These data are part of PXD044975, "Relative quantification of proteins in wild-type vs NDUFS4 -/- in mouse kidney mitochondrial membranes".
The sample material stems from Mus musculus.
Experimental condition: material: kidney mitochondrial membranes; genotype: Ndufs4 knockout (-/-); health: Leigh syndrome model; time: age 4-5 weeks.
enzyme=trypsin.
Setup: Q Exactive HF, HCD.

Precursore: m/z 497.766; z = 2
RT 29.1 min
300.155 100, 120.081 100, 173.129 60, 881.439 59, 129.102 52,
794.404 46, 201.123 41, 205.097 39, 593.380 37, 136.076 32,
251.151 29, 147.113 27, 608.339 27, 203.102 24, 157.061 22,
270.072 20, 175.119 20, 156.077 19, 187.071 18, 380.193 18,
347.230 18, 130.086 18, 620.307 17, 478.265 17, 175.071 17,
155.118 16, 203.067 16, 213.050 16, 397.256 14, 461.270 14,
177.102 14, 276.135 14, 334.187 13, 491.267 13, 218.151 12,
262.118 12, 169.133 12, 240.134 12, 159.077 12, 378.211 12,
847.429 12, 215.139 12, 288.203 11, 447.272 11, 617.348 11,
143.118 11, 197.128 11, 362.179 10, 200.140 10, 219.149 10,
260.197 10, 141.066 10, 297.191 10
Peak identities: 147.113 y_1+ +K, 260.197 y_2+ +L, 347.230 y_3+ +S, 461.270 y_4+ +N, 608.339 y_5+ +F, 794.404 y_7+ +GE, 881.439 y_8+ +S, 201.123 b_2+ +LS, 129.102 y_1-H2O+, 130.086 y_1-NH3+, 240.134 b_3-H2O+, 173.129 a_2+, 120.081 imm. F
Proposed peptides: {"LSGEFNSLK": "secure"}
Modifications: none
Chemical formula: C44H71N11O15
Bonds covered: 7 of 8
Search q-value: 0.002
From protein: 2,4-dienoyl-CoA reductase [(3E)-enoyl-CoA-producing], mitochondrial (Decr1, Q9CQ62)
Position in protein: 307-315
Measured neutral mass: 993.517 Da
Cleavage: one end was not made by the enzyme
Stretches of unproven order: G3-E4